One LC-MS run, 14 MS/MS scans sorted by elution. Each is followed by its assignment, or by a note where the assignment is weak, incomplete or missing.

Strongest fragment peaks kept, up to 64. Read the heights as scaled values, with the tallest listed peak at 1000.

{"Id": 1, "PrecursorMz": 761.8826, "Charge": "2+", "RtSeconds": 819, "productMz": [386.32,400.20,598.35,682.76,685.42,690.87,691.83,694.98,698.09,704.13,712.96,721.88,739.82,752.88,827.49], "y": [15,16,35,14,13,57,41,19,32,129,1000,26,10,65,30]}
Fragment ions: 386.32 -> b1, 400.20 -> y3, 598.35 -> y5, 712.96 -> prec-H3PO4²⁺, 752.88 -> prec-H2O²⁺, 827.49 -> b6-H3PO4
Peptide candidates:
1) (tmt)-RS(ph)PTSSPTPQR (uncertain)
2) (tmt)-RSPTS(ph)SPTPQR (outside chance)
3) (tmt)-RSPTSS(ph)PTPQR (outside chance)
4) (tmt)-RSPT(ph)SSPTPQR (outside chance)
The peaks do not settle the modification site.

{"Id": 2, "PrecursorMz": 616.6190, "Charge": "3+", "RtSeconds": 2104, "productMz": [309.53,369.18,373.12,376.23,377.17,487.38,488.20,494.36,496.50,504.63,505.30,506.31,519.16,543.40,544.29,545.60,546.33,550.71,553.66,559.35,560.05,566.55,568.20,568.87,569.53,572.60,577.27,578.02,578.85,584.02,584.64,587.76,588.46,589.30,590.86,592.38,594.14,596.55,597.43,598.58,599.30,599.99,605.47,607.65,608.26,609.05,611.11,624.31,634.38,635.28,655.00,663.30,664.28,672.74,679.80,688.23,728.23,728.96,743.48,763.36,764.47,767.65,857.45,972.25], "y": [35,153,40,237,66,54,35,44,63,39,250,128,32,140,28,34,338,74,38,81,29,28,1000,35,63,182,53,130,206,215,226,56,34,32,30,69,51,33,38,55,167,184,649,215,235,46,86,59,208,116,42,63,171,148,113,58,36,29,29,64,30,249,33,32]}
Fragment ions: 376.23 -> y1, 377.17 -> y1 M+1, 494.36 -> b8-H3PO4²⁺, 505.30 -> y2, 543.40 -> b8²⁺, 584.02 -> prec-H3PO4³⁺, 607.65 -> b9²⁺, 634.38 -> y3, 672.74 -> b10²⁺, 763.36 -> y4, 764.47 -> y4 M+1, 857.45 -> b6
Peptide candidates:
1) (tmt)-TGS(ph)STNNNEEEK(tmt) (outside chance)
2) (tmt)-TGSS(ph)TNNNEEEK(tmt) (outside chance)
3) (tmt)-T(ph)GSSTNNNEEEK(tmt) (outside chance)
4) (tmt)-TGSST(ph)NNNEEEK(tmt) (outside chance)
The peaks do not settle the modification site.

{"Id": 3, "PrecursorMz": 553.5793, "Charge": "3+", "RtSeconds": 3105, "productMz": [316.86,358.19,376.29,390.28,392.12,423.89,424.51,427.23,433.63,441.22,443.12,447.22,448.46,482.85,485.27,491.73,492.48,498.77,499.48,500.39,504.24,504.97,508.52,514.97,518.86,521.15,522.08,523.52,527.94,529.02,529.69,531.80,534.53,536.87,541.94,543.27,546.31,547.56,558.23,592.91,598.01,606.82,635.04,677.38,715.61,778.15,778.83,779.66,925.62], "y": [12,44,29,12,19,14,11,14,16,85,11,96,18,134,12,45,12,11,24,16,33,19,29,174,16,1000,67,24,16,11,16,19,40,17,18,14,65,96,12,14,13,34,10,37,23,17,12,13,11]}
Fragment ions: 441.22 -> b5²⁺, 447.22 -> y4, 482.85 -> b6-H2O²⁺, 491.73 -> b6²⁺, 508.52 -> b7-H3PO4²⁺, 521.15 -> prec-H3PO4³⁺, 546.31 -> y5, 547.56 -> prec-H2O³⁺, 606.82 -> b8²⁺, 677.38 -> y6
Peptide candidates:
1) (tmt)-SHS(ph)METMVGSQR (favoured)
2) (tmt)-S(ph)HSMETMVGSQR (outside chance)
The peaks do not settle the modification site.

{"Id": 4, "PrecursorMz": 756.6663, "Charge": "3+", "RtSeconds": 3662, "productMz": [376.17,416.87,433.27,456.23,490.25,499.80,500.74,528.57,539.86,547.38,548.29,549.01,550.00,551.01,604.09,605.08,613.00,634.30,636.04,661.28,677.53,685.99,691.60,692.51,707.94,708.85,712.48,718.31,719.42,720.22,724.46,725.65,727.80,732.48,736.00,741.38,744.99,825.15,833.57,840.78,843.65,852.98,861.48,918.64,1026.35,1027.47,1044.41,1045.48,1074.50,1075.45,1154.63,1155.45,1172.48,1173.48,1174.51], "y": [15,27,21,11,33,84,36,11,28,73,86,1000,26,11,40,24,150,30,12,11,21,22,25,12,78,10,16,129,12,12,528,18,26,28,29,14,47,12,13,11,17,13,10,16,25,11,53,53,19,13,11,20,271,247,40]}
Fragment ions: 416.87 -> y7²⁺, 433.27 -> y2, 490.25 -> y3, 499.80 -> y9-H3PO4²⁺, 539.86 -> y9-H2O²⁺, 547.38 -> y4, 549.01 -> y9²⁺, 613.00 -> y10²⁺, 634.30 -> y5, 677.53 -> y11²⁺, 718.31 -> b11-H3PO4²⁺ or y6-NH3, 724.46 -> prec-H3PO4³⁺, 727.80 -> y12²⁺, 1026.35 -> b7-H2O, 1027.47 -> b7-H2O M+1, 1044.41 -> b7, 1074.50 -> b8-H3PO4, 1075.45 -> b8-H3PO4 M+1, 1172.48 -> b8, 1173.48 -> b8 M+1
Peptide candidates:
1) (tmt)-SQS(ph)SDTEQPS(ph)PTSGGGK(tmt) (outside chance)
2) (tmt)-SQSS(ph)DTEQPS(ph)PTSGGGK(tmt) (outside chance)
3) (tmt)-S(ph)QSSDTEQPS(ph)PTSGGGK(tmt) (outside chance)
The peaks do not settle the modification site.

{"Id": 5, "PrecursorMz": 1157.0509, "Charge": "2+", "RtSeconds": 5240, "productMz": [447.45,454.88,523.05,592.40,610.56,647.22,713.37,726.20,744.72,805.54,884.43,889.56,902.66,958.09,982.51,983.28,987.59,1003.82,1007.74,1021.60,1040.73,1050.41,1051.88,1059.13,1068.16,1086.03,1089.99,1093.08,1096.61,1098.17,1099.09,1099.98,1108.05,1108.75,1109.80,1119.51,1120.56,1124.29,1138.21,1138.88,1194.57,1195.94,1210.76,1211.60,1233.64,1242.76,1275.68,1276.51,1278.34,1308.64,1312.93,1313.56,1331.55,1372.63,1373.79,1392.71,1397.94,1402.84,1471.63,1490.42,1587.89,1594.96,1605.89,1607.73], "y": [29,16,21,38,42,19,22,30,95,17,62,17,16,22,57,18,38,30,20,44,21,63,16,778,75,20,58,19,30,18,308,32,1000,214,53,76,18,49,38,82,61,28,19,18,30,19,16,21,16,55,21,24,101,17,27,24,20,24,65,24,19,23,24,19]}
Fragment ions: 447.45 -> y2, 744.72 -> y5, 884.43 -> y7-H3PO4, 982.51 -> y7, 987.59 -> b7-H2O, 1021.60 -> b8-H3PO4, 1096.61 -> y9-H3PO4, 1108.05 -> prec-H3PO4²⁺, 1119.51 -> b8, 1120.56 -> b8 M+1, 1194.57 -> y9, 1233.64 -> b10-H3PO4, 1308.64 -> y10, 1313.56 -> b10-H2O, 1331.55 -> b10, 1471.63 -> b12-H3PO4, 1605.89 -> y13
Peptide candidates:
1) (tmt)-SHSS(ph)PSLNPDAS(ph)PVTAK(tmt) (uncertain)
2) (tmt)-SHS(ph)SPSLNPDAS(ph)PVTAK(tmt) (outside chance)
3) (tmt)-S(ph)HSSPSLNPDAS(ph)PVTAK(tmt) (outside chance)
The peaks do not settle the modification site.

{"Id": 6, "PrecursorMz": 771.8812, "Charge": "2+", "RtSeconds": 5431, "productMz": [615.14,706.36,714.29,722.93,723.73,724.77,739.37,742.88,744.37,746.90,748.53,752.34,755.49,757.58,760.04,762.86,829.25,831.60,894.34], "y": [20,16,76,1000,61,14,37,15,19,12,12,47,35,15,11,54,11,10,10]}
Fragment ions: 722.93 -> prec-H3PO4²⁺, 762.86 -> prec-H2O²⁺
Peptide candidates:
1) (tmt)-LSGGAVPSAS(ph)MTR (outside chance)
2) (tmt)-LSGGAVPS(ph)ASMTR (outside chance)
3) (tmt)-LSGGAVPSASMT(ph)R (outside chance)
The peaks do not settle the modification site.

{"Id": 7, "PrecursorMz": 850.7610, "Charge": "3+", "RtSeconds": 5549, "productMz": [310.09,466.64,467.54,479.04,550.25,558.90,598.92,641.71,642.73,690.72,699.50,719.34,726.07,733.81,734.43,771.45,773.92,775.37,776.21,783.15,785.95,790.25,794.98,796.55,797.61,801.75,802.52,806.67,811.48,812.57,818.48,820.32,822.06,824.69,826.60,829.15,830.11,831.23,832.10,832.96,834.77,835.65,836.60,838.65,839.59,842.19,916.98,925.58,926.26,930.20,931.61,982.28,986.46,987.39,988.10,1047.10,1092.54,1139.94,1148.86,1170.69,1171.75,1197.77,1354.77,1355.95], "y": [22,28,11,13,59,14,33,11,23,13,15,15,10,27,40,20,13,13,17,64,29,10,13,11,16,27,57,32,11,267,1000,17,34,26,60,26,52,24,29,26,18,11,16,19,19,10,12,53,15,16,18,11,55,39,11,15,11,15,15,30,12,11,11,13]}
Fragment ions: 598.92 -> y8²⁺, 733.81 -> y12-H3PO4²⁺, 783.15 -> y12²⁺, 818.48 -> prec-H3PO4³⁺, 986.46 -> b8, 987.39 -> b8 M+1, 1170.69 -> b10, 1171.75 -> b10 M+1
Peptide candidates:
1) (tmt)-MGPSSSPIPSPSPS(ph)PTDSK(tmt)R (favoured)
2) (tmt)-MGPSSSPIPSPS(ph)PSPTDSK(tmt)R (outside chance)
The peaks do not settle the modification site.

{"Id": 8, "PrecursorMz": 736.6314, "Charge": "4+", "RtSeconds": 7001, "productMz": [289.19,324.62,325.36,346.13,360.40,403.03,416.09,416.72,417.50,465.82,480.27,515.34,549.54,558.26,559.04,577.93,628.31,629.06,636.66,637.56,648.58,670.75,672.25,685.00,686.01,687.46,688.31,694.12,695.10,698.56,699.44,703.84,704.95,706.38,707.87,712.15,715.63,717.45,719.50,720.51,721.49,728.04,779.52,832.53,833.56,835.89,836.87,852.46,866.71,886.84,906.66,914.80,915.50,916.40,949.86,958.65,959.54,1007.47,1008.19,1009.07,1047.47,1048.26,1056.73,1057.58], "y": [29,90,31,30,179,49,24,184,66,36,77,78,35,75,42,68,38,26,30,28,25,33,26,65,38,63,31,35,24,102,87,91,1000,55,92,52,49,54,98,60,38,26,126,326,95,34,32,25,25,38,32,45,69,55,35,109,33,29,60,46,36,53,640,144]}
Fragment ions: 324.62 -> b4²⁺, 360.40 -> b5²⁺, 416.72 -> b6²⁺, 480.27 -> b2, 694.12 -> b12²⁺, 704.95 -> y19³⁺, 719.50 -> b5, 720.51 -> b5 M+1, 779.52 -> y13²⁺, 832.53 -> b6, 833.56 -> b6 M+1, 835.89 -> y14²⁺, 958.65 -> y17²⁺, 1056.73 -> y19²⁺
Peptide candidates:
1) (tmt)-HIPAALPVSGTLSSSNPDLLQS(ph)HHR (uncertain)
2) (tmt)-HIPAALPVSGTLSSS(ph)NPDLLQSHHR (outside chance)
3) (tmt)-HIPAALPVSGTLSS(ph)SNPDLLQSHHR (outside chance)
4) (tmt)-HIPAALPVSGTLS(ph)SSNPDLLQSHHR (outside chance)
The peaks do not settle the modification site.

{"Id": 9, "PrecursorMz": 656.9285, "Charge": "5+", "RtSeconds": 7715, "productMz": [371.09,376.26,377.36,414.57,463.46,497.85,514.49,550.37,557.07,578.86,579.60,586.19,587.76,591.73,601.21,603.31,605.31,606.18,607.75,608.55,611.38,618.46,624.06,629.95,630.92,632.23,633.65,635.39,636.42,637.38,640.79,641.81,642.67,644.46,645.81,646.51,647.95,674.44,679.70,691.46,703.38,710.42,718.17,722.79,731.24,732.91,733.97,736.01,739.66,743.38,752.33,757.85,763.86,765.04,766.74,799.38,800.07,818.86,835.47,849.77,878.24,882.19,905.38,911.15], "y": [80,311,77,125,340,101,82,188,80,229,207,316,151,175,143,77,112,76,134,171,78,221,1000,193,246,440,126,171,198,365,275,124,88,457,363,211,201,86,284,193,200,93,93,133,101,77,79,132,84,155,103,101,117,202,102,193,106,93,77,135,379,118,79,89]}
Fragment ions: 376.26 -> y1, 377.36 -> y1 M+1, 463.46 -> y2, 550.37 -> y3, 644.46 -> b4, 800.07 -> b13²⁺, 878.24 -> b15²⁺
Peptide candidates:
1) (tmt)-LTEAPSC(cam)SVSISHVGPIADSS(ph)PAASSSK(tmt) (favoured)
2) (tmt)-LTEAPSC(cam)SVSISHVGPIADS(ph)SPAASSSK(tmt) (outside chance)
The peaks do not settle the modification site.

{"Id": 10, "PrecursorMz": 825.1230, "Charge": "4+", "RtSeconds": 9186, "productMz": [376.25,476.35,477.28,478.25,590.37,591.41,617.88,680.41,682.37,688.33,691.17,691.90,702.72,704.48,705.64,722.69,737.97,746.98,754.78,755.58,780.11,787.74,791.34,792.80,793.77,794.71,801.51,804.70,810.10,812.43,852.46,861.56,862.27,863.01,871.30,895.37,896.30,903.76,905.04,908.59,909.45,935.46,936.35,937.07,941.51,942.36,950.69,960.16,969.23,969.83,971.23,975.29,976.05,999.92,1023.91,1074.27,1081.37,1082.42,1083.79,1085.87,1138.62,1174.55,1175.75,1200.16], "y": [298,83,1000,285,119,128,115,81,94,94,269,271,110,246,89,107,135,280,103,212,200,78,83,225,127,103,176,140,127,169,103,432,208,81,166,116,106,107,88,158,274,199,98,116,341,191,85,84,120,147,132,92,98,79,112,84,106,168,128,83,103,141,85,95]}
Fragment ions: 376.25 -> y1, 477.28 -> y2, 478.25 -> y2 M+1, 590.37 -> y3, 591.41 -> b3, 704.48 -> y4, 705.64 -> y4 M+1, 780.11 -> y11²⁺, 861.56 -> b13-H2O²⁺, 905.04 -> b14-H3PO4²⁺, 950.69 -> y6, 1023.91 -> y15²⁺, 1174.55 -> b18²⁺
Peptide candidates:
1) (tmt)-DVM(ox)SDETNNEETES(ph)PSQEFVNITK(tmt) (favoured)
2) (tmt)-DVM(ox)SDETNNEET(ph)ESPSQEFVNITK(tmt) (outside chance)
3) (tmt)-DVM(ox)SDETNNEETESPS(ph)QEFVNITK(tmt) (outside chance)
The peaks do not settle the modification site.

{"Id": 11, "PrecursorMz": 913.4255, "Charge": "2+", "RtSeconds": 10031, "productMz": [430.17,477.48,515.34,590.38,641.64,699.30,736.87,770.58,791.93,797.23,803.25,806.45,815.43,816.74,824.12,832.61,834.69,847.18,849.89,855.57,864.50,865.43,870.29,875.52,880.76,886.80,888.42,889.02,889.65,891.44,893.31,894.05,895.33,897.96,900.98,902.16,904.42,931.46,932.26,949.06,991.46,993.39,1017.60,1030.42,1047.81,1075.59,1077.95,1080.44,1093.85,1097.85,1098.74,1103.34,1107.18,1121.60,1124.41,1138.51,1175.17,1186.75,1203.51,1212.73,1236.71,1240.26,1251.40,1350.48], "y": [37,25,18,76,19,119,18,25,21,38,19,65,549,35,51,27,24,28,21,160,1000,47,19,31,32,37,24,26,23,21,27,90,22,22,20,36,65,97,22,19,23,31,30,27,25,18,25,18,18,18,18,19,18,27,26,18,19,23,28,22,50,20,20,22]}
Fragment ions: 430.17 -> b2, 477.48 -> y2, 590.38 -> y3, 797.23 -> b5-H3PO4, 864.50 -> prec-H3PO4²⁺, 895.33 -> b5, 904.42 -> prec-H2O²⁺, 931.46 -> y6, 1138.51 -> b8-H3PO4, 1251.40 -> b9-H3PO4
Peptide candidates:
1) (tmt)-SLMS(ph)S(ph)PEDLTK(tmt) (probable)
2) (tmt)-S(ph)LMSS(ph)PEDLTK(tmt) (outside chance)
The peaks do not settle the modification site.
Modified residues: a TMT 6/10/11-plex tag on the N-terminus, phosphorylation on S4, phosphorylation on S5 and a TMT 6/10/11-plex tag on K11
Calculated monoisotopic mass: 1824.8387 Da

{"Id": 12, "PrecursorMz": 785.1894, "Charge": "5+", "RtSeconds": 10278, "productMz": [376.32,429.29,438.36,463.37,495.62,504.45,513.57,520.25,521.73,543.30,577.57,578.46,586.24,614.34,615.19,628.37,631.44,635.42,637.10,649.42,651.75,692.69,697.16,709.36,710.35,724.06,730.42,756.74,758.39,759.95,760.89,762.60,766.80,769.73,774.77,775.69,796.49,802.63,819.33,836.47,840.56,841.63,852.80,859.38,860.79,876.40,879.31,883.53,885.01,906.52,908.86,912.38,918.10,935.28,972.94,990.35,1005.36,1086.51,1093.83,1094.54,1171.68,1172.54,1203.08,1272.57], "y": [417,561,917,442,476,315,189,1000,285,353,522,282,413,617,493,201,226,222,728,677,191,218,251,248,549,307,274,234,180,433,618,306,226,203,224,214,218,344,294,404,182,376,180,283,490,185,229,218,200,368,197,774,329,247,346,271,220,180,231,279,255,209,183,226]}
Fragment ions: 376.32 -> y1, 438.36 -> y6²⁺, 463.37 -> y2, 520.25 -> y3, 543.30 -> b3, 614.34 -> b4, 631.44 -> y4-H2O, 649.42 -> y4, 709.36 -> y11²⁺, 759.95 -> y12²⁺, 840.56 -> b6, 1171.68 -> b9, 1172.54 -> b9 M+1, 1272.57 -> b10
Peptide candidates:
1) (tmt)-AELAPETTETPVET(ph)PETVQATDLSLNPEEGSK(tmt) (favoured)
2) (tmt)-AELAPETTET(ph)PVETPETVQATDLSLNPEEGSK(tmt) (outside chance)
3) (tmt)-AELAPETTETPVETPET(ph)VQATDLSLNPEEGSK(tmt) (outside chance)
The peaks do not settle the modification site.

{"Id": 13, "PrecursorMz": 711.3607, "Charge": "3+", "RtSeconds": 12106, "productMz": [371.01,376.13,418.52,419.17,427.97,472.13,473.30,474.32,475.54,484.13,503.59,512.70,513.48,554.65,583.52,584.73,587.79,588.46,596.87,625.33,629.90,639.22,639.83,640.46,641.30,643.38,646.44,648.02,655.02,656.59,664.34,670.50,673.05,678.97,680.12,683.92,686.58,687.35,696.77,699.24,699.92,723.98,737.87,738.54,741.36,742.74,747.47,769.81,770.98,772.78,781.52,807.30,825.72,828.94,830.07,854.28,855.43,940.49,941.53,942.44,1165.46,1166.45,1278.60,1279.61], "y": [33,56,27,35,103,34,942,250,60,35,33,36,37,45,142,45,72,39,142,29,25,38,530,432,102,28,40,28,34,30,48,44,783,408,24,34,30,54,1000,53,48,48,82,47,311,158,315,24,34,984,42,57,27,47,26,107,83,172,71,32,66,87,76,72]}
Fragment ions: 376.13 -> y1, 427.97 -> y5²⁺, 473.30 -> y2, 474.32 -> y2 M+1, 583.52 -> b9²⁺, 596.87 -> y9²⁺, 625.33 -> b3, 639.83 -> b10²⁺, 640.46 -> y3, 641.30 -> y3 M+1, 643.38 -> y4-H3PO4, 678.97 -> prec-H3PO4³⁺, 696.77 -> b11²⁺, 737.87 -> b12-H2O²⁺, 741.36 -> y4, 781.52 -> b13-H3PO4²⁺, 854.28 -> y5, 940.49 -> b6, 941.53 -> b6 M+1, 1165.46 -> b9, 1278.60 -> b10, 1279.61 -> b10 M+1
Peptide candidates:
1) (tmt)-S(ph)LDSLDPAGLLTS(ph)PK(tmt) (uncertain)
2) (tmt)-SLDS(ph)LDPAGLLTS(ph)PK(tmt) (outside chance)
3) (tmt)-S(ph)LDSLDPAGLLT(ph)SPK(tmt) (outside chance)
4) (tmt)-SLDS(ph)LDPAGLLT(ph)SPK(tmt) (outside chance)
The peaks do not settle the modification site.

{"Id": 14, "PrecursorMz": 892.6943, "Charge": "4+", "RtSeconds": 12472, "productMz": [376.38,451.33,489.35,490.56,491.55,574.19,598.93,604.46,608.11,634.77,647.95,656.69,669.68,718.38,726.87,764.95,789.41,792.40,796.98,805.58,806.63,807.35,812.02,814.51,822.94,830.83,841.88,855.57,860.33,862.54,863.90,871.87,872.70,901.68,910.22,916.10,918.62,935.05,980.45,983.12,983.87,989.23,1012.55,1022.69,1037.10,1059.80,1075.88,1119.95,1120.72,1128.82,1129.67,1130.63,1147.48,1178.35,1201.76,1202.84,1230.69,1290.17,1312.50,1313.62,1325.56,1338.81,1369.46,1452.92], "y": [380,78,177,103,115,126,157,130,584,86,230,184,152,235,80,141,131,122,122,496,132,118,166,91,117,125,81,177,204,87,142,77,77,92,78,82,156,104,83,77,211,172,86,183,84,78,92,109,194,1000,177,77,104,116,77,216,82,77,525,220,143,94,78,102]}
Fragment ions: 376.38 -> y1, 489.35 -> y2, 604.46 -> y3, 718.38 -> y4, 805.58 -> y5, 806.63 -> y5 M+1, 918.62 -> y6, 980.45 -> y16²⁺, 983.87 -> b16²⁺, 1128.82 -> y19²⁺, 1147.48 -> b9-H2O, 1290.17 -> b22²⁺, 1312.50 -> b10, 1313.62 -> b10 M+1, 1325.56 -> b23²⁺
Peptide candidates:
1) (tmt)-SY(ph)SSSSGSLM(ox)PSLENLDLSQVAAISNDLK(tmt) (outside chance)
2) (tmt)-SYS(ph)SSSGSLM(ox)PSLENLDLSQVAAISNDLK(tmt) (outside chance)
3) (tmt)-SYSS(ph)SSGSLM(ox)PSLENLDLSQVAAISNDLK(tmt) (outside chance)
4) (tmt)-SYSSS(ph)SGSLM(ox)PSLENLDLSQVAAISNDLK(tmt) (outside chance)
The peaks do not settle the modification site.

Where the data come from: The sample was sourced from Mus musculus. Striatum lysed in RIPA, acetone precipitated, reduced/alkylated, trypsin digested, TMT labelled and pooled; phosphopeptides enriched with Fe-NTA; nanoLC on PepMap C18 (240 min gradient), Orbitrap Fusion SPS-MS3. Experimental condition: material: striatum; treatment: L-DOPA; extract: phosphopeptide enrichment (Fe-NTA). Proteins were subjected to digestion with trypsin. The instrument was Orbitrap Fusion, and the fragmentation method was CID. Expect fragment mass errors of up to 0.5 m/z.